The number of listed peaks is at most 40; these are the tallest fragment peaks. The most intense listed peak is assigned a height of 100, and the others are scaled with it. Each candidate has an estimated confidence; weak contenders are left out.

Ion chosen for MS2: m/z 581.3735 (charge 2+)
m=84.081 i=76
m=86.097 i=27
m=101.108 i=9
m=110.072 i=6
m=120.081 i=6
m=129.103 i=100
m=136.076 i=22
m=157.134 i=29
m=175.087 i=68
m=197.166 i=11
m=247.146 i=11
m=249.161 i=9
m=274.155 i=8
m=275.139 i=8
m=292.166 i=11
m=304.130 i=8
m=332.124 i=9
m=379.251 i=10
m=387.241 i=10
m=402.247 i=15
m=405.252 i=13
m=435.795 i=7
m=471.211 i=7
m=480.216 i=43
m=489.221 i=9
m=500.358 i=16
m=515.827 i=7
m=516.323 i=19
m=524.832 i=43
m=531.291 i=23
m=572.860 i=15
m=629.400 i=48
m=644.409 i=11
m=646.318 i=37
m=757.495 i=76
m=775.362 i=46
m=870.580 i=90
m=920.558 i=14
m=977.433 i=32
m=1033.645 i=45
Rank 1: KYLKEVLRI
Confidence: 0.99
Modified residues: none
Precursor mass error: +3.7 ppm
Share of listed intensity explained: 49%
Bonds covered: 6 of 8
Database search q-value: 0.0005
Measured neutral mass: 1160.732 Da
Residues the ladder does not order: V6-R8
Fragment assignments: 500.358 = y4, 629.400 = y5, 757.495 = y6, 379.251 = y6^2, 870.580 = y7, 435.795 = y7^2, 1033.645 = y8, 292.166 = b2, 405.252 = b3, 515.827 = b8^2, 274.155 = b2-H2O, 275.139 = b2-NH3, 387.241 = b3-H2O, 516.323 = b4-NH3, 101.108 = a1, 572.860 = precursor-NH3^2, 84.081 = immonium K-NH3, 86.097 = immonium L/I, 136.076 = immonium Y

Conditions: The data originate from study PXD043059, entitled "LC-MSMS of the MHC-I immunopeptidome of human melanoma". The sample analysed here came from Homo sapiens. Recorded for this sample: extract: MHC class I immunoprecipitated peptides. A protease was not used on the sample before the peptides were measured. Instrument: orbitrap.